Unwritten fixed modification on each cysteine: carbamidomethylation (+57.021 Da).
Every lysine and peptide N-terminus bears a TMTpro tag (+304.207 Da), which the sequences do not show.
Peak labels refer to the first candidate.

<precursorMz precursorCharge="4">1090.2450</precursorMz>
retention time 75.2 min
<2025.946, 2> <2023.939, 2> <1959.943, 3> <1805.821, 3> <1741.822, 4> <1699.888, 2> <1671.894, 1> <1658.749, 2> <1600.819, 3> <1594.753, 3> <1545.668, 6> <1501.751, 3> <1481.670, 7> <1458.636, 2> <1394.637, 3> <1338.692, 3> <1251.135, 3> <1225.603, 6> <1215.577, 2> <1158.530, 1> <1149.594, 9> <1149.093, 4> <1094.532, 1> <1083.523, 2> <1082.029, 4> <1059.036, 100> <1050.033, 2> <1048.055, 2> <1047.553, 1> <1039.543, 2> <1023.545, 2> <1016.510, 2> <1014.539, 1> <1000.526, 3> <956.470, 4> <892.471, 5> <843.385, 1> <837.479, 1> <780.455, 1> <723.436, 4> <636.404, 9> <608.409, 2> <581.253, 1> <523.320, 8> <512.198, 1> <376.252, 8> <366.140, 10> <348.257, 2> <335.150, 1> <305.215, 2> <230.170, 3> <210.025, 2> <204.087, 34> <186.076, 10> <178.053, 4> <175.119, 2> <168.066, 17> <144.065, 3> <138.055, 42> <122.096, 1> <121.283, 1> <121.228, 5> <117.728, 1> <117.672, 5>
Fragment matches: y(1) (175.119), y(2) (335.150), y(10) (1215.577), oxonium HexNAc fragment (138.055), oxonium HexNAc fragment (144.065), oxonium HexNAc-2H2O (168.066), oxonium HexNAc-H2O (186.076), oxonium HexNAc (204.087), oxonium HexHexNAc (366.140), oxonium HexHexNAcFuc (512.198), Y0++ (1047.553), Y1++ (1149.093), whole tag (305.215), Y0++ isotope (1048.055), Y1++ isotope (1149.594)
Candidate: FLNVTPNVEVNVECR plus an N-glycan near 2264 Da; its composition is open
Assignment confidence: strong, 90%
Runners-up: none in contention
Observed mass: 4356.951 Da

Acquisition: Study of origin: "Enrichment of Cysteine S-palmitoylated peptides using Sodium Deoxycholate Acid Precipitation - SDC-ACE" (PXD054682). The study covers Acyrthosiphon pisum and Mus musculus. Conditions of this sample: material: tissue membrane protein fraction (pooled TMT mix of six tissues); tmt channels: kidney, heart, brain, liver, brown adipose tissue, white adipose tissue (2 replicates each), tissue mixture; extract: SDC-ACE enriched de-palmitoylated peptides; method: TMTpro labelling, high pH RP fractionation, Orbitrap Exploris 480, HCD; fraction: high pH fraction 04. Digested with trypsin. Fragmented by HCD.